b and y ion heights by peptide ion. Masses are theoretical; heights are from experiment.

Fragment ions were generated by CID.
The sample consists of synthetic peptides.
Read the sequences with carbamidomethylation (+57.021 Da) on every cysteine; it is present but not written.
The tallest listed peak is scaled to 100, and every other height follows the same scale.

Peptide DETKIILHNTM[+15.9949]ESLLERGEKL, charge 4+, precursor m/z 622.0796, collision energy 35
m=195.123;h=1 y3²⁺
m=201.459;h=3 y5³⁺
m=244.473;h=1 y6³⁺
m=245.077;h=9 b2
m=260.197;h=5 y2
m=282.168;h=1 y7³⁺
m=294.155;h=2 b5²⁺
m=301.685;h=5 y5²⁺
m=317.515;h=1 b8³⁺
m=319.862;h=1 y8³⁺
m=346.124;h=4 b3
m=348.873;h=1 y9³⁺
m=355.529;h=2 b9³⁺
m=366.206;h=2 y6²⁺
m=389.212;h=1 b10³⁺
m=389.239;h=1 y3
m=407.239;h=1 b7²⁺
m=422.748;h=5 y7²⁺
m=438.224;h=3 b11³⁺
m=446.261;h=3 y4
m=474.219;h=4 b4
m=474.582;h=4 y12³⁺
m=475.769;h=12 b8²⁺
m=479.290;h=4 y8²⁺
m=481.238;h=3 b12³⁺
m=510.249;h=5 b13³⁺
m=512.596;h=4 y13³⁺
m=522.806;h=11 y9²⁺
m=532.790;h=14 b9²⁺
m=547.943;h=12 b14³⁺
m=558.282;h=20 y14³⁺
m=583.314;h=15 b10²⁺
m=587.304;h=16 b5
m=587.327;h=16 y10²⁺
m=595.977;h=19 y15³⁺
m=602.362;h=100 y5
m=628.652;h=6 b16³⁺
m=633.672;h=12 y16³⁺
m=656.832;h=7 b11²⁺
m=660.845;h=10 y11²⁺
m=671.366;h=32 y17³⁺
m=680.686;h=6 b17³⁺
m=699.693;h=5 b18³⁺
m=700.388;h=17 b6
m=711.369;h=18 y12²⁺
m=721.353;h=12 b12²⁺
m=731.405;h=15 y6
m=742.707;h=38 b19³⁺
m=747.747;h=58 y19³⁺
m=764.869;h=14 b13²⁺
m=768.390;h=47 y13²⁺
m=785.406;h=49 b20³⁺
m=790.761;h=3 y20³⁺
m=813.472;h=19 b7
m=821.411;h=9 b14²⁺
m=836.920;h=21 y14²⁺
m=844.489;h=11 y7
m=893.462;h=10 y15²⁺
m=942.475;h=5 b16²⁺
m=950.004;h=3 y16²⁺
m=950.531;h=7 b8
m=957.573;h=3 y8
m=1006.546;h=5 y17²⁺
m=1020.525;h=1 b17²⁺
m=1044.605;h=2 y9
m=1064.573;h=1 b9
m=1070.593;h=1 y18²⁺
m=1113.557;h=6 b19²⁺
m=1165.621;h=1 b10
m=1173.647;h=1 y10
m=1185.639;h=1 y20²⁺
m=1320.683;h=1 y11
m=1421.730;h=1 y12
m=1441.699;h=1 b12

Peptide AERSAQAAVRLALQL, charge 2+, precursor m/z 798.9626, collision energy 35
m=260.160;h=2 y2
m=357.188;h=9 b3
m=373.245;h=2 y3
m=393.199;h=3 b8²⁺
m=442.290;h=5 y8²⁺
m=442.733;h=5 b9²⁺
m=444.220;h=3 b4
m=444.282;h=3 y4
m=515.257;h=3 b5
m=520.783;h=12 b10²⁺
m=557.366;h=4 y5
m=577.325;h=6 b11²⁺
m=577.356;h=6 y11²⁺
m=612.844;h=13 b12²⁺
m=643.316;h=10 b6
m=669.386;h=24 b13²⁺
m=698.923;h=100 y13²⁺
m=713.467;h=27 y6
m=714.353;h=18 b7
m=733.415;h=71 b14²⁺
m=763.444;h=10 y14²⁺
m=785.390;h=16 b8
m=812.535;h=8 y7
m=883.572;h=17 y8
m=884.458;h=16 b9
m=954.609;h=20 y9
m=1040.560;h=4 b10
m=1082.668;h=10 y10
m=1153.644;h=13 b11
m=1153.705;h=13 y11
m=1224.681;h=3 b12
m=1240.737;h=28 y12
m=1337.765;h=3 b13
m=1396.838;h=1 y13

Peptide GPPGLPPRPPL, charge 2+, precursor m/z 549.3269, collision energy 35
m=155.081;h=1 b2
m=229.155;h=1 y2
m=252.134;h=1 b3
m=290.184;h=1 y5²⁺
m=309.156;h=3 b4
m=326.207;h=4 y3
m=338.711;h=1 y6²⁺
m=386.727;h=1 b8²⁺
m=395.253;h=2 y7²⁺
m=422.240;h=68 b5
m=435.253;h=1 b9²⁺
m=472.290;h=6 y9²⁺
m=482.309;h=1 y4
m=483.780;h=4 b10²⁺
m=519.293;h=2 b6
m=520.816;h=2 y10²⁺
m=579.361;h=3 y5
m=616.345;h=1 b7
m=676.414;h=100 y6
m=772.446;h=4 b8
m=789.498;h=2 y7
m=846.520;h=3 y8
m=869.499;h=1 b9
m=943.572;h=10 y9
m=966.552;h=1 b10

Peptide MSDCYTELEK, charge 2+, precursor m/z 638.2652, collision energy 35
m=219.080;h=9 b2
m=276.155;h=11 y2
m=310.169;h=2 y5²⁺
m=334.107;h=9 b3
m=389.239;h=20 y3
m=391.700;h=3 y6²⁺
m=471.715;h=13 y7²⁺
m=494.137;h=14 b4
m=518.282;h=33 y4
m=529.229;h=27 y8²⁺
m=572.745;h=53 y9²⁺
m=619.330;h=89 y5
m=657.201;h=16 b5
m=758.248;h=11 b6
m=782.393;h=51 y6
m=887.291;h=11 b7
m=942.424;h=37 y7
m=1000.375;h=10 b8
m=1057.451;h=100 y8
m=1129.418;h=20 b9
m=1144.483;h=59 y9